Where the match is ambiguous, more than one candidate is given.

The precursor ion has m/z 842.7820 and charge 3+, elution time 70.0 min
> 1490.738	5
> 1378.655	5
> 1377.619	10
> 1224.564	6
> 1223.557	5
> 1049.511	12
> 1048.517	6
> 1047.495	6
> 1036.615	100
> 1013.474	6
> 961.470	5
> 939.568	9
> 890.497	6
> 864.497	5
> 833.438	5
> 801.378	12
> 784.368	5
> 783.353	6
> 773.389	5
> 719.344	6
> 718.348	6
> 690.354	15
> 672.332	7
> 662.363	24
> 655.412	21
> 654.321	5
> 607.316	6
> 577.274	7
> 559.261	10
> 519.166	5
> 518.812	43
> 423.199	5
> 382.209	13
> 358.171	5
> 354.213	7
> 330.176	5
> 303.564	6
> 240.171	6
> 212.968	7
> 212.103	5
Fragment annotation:
mz,ion
655.41,y6
939.57,y10
1036.62,y11 +P
518.81,y11 2+
358.17,b5
672.33,b9
801.38,b10 +E
1223.56,b16
1377.62,b18 +PG
1490.74,b19 +I
654.32,b9-H2O
783.35,b10-H2O
330.18,a5
212.10,int PGG
382.21,int PGGGL
423.20,int PGGPGG
1224.56,b16 M+1
First choice: GSGGVSGGIEPGGPGGPGIPGGGLPQVALK
Estimated confidence: probable
Could also be: -
Calculated mass: 2525.3238 Da; Share of listed intensity explained: 60%; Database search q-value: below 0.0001; Source protein: Peroxisomal membrane protein 11B (PEX11B, Q148K5); Protein positions: 159-188; Protein's organism: Bos taurus; Residues whose order the peaks leave open: G1-V5, S6-I9, P11-G16, P17-G18, G21-L24, P25-K30

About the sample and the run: The sample comes from Bos taurus. The sample: strain: German Holstein; material: kidney cortex and medulla; medium: total mixed ration, 15% crude protein. Proteins were proteolysed with trypsin. Mass spectrometer: Q Exactive HF.